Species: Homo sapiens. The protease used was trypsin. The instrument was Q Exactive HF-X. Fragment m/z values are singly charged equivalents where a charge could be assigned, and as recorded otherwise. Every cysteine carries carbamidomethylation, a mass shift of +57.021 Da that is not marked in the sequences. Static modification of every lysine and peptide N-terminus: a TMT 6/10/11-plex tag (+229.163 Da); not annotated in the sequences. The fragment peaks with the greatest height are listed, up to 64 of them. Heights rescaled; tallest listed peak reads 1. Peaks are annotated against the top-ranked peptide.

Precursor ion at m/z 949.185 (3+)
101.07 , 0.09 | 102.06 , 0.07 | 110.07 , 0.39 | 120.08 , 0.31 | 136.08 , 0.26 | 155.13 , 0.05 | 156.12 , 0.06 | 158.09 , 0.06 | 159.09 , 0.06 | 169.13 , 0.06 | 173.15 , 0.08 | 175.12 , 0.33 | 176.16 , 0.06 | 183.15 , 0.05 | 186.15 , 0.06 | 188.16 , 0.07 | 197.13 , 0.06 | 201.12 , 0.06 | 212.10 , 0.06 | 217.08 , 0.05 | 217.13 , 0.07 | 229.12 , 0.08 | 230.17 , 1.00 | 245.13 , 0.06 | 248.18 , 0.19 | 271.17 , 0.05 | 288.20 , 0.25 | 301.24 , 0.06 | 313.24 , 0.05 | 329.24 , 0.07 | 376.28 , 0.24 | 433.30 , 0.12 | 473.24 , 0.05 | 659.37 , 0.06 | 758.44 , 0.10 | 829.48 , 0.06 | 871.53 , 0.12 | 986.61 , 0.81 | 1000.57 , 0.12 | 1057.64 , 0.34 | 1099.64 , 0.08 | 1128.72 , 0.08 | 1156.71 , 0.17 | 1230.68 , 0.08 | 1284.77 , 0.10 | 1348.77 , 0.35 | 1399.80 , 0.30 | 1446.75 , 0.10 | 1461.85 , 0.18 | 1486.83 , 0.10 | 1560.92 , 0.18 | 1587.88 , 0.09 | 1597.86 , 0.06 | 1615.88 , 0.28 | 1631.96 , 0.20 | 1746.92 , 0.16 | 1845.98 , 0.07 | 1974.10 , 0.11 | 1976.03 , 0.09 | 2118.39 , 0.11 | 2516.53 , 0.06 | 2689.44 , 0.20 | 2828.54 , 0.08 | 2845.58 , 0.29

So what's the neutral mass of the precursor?
2844.533 Da, found by subtracting 1.00728 from the m/z and multiplying the difference by 3.

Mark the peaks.
y1 (175.12), y2 (288.20), y5 (659.37), y6 (758.44), y7 (871.53), y8 (1000.57), y9 (1099.64), y10 (1230.68), y12 (1446.75), b1 (329.24), b5 (986.61), b6 (1057.64), b7 (1156.71), b8 (1284.77), b9 (1399.80), b10 (1486.83), b11 (1615.88), b12 (1746.92), b13 (1845.98), y1-NH3 (158.09), y2-NH3 (271.17), b11-H2O (1597.86), a1 (301.24), a7 (1128.72), a11 (1587.88), MVEL internal (473.24), imm(Q) (101.07), imm(E) (102.06), cleaved tag (230.17)

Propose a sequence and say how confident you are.
VNKADAVQDSEMVELVELEIR
Confidence in the match: 99%

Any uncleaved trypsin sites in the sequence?
It contains 1, located after K3.

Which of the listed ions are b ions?
b1, b5, b6, b7, b8, b9, b10, b11, b12 and b13.

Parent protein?
Elongation factor Tu, mitochondrial (TUFM, P49411), residues 183 to 203.